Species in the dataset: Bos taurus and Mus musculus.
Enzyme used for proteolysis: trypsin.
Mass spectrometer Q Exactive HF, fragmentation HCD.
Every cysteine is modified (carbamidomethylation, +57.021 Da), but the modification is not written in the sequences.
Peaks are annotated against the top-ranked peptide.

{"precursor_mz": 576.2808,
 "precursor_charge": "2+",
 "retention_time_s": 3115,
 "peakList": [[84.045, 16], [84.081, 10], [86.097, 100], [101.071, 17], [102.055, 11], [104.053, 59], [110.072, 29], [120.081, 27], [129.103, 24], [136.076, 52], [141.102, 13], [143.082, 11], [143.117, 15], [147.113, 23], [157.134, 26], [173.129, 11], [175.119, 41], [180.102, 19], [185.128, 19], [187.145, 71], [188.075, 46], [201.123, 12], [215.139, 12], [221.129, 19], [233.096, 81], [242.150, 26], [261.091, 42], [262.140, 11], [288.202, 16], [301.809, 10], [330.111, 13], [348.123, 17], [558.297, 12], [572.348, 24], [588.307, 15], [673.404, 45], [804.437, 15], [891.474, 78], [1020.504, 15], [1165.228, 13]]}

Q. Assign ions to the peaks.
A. 84.05 -> immonium E-H2O, 86.10 -> immonium L/I, 102.06 -> immonium E, 104.05 -> immonium M, 175.12 -> y1, 233.10 -> a2, 261.09 -> b2, 288.20 -> y2, 330.11 -> b3-H2O, 348.12 -> b3, 572.35 -> y5, 673.40 -> y6, 804.44 -> y7, 891.47 -> y8, 1020.50 -> y9

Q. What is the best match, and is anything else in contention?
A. MESMTNAVLR 99%

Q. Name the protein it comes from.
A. Alpha-ketoglutarate-dependent dioxygenase FTO (Fto, Q8BGW1, Mus musculus), residues 407 to 416.

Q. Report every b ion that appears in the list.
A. b2 and b3.